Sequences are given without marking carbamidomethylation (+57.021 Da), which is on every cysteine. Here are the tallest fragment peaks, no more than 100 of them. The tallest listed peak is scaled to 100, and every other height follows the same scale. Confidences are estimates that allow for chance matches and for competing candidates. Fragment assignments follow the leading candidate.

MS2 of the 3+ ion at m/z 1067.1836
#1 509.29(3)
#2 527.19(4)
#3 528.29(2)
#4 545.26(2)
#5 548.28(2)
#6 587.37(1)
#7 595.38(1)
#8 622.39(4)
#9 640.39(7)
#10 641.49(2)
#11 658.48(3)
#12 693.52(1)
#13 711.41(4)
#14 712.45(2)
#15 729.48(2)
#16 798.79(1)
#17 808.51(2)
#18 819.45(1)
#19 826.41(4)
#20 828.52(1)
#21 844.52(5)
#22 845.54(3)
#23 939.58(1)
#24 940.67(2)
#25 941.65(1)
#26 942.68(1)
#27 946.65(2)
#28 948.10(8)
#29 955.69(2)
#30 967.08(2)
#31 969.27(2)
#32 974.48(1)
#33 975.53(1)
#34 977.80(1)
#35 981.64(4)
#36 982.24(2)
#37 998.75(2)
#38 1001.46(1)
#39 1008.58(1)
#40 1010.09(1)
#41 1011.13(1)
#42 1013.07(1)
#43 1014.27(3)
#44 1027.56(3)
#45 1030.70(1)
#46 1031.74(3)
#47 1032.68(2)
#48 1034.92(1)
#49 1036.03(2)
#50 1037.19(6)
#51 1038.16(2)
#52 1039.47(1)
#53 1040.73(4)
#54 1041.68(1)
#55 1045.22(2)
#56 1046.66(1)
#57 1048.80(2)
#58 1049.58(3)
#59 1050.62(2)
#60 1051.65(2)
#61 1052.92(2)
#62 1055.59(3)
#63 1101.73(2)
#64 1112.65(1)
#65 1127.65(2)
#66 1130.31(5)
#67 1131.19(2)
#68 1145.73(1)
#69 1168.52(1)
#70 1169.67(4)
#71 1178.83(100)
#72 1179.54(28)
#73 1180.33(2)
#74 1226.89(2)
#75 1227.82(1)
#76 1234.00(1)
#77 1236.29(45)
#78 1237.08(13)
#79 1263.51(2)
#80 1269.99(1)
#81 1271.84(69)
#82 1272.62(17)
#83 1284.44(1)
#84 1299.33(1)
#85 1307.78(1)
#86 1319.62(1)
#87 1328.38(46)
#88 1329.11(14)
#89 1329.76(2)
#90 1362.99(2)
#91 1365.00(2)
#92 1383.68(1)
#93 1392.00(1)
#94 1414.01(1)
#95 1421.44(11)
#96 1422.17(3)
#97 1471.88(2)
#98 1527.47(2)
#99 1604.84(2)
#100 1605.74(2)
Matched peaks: 1040.73 y9, 1169.67 y10 +E, 1037.19 y18^2, 1101.73 y19^2 +E, 1130.31 y20^2 +G, 1178.83 y21^2 +P, 1236.29 y22^2 +D, 1271.84 y23^2 +A, 1328.38 y24^2 +I, 1421.44 y25^2 +W, 948.10 y25^3, 1471.88 y26^2 +T, 658.48 b6, 844.52 b8 +AD, 1527.47 b28^2, 946.65 y17-H2O^2, 640.39 b6-H2O, 711.41 b7-H2O, 826.41 b8-H2O, 641.49 b6-H2O M+1, 712.45 b7-H2O M+1, 845.54 b8 M+1, 1041.68 y9 M+1
Potential peptides:
#1 GTVTWIADPGEYTVNDVVLETEFDGEKSK: almost certain, 99%
Formula: C142H215N33O51
Theoretical neutral mass: 3198.5245 Da
Explained intensity: 63%
Cleavages seen: 12 of 28
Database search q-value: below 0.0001
Neutral mass: 3198.529 Da
Residues the ladder does not order: G1-V3, Y12-L19, T21-S28

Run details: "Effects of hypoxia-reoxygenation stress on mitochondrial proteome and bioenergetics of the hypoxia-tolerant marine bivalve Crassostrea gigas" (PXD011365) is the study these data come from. Material from Magallana gigas was analysed. The digest was prepared with trypsin. Fragment m/z values are accurate only to about 0.5.